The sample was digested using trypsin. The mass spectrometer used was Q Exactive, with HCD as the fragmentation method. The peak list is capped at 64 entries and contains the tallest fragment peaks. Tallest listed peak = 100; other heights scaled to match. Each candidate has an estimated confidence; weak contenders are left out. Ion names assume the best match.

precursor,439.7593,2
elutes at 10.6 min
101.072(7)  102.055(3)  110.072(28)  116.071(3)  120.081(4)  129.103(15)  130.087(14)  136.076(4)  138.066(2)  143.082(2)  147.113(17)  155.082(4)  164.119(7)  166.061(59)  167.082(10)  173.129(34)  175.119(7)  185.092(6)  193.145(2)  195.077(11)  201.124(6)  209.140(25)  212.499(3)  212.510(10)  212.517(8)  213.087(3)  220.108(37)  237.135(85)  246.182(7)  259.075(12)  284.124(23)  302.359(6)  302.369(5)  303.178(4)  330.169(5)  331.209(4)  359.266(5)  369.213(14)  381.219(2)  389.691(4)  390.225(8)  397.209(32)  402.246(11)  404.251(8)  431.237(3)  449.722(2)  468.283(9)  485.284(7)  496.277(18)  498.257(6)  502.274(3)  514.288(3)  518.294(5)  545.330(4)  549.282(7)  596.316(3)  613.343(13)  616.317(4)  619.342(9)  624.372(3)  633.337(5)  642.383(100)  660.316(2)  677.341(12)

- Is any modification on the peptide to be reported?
  No modifications to list.

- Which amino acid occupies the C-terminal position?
  Residue: lysine (K).

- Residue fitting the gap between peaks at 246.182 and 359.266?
  The residue matching the gap of 113.084 is leucine or isoleucine (L/I), residue mass 113.084.

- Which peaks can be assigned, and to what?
  102.055 [E immonium], 110.072 [H immonium], 129.103 [y1-H2O], 130.087 [y1-NH3], 147.113 [y1], 209.140 [a2], 237.135 [b2], 246.182 [y2], 284.124 [int(PGE)], 359.266 [y3], 381.219 [y7-H2O^2], 390.225 [y7^2], 397.209 [int(PGEI)], 496.277 [int(PGEIV)], 545.330 [y5], 624.372 [y6-H2O], 633.337 [b6], 642.383 [y6]

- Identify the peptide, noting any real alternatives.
  #1 VHPGEIVK: near certain, 99%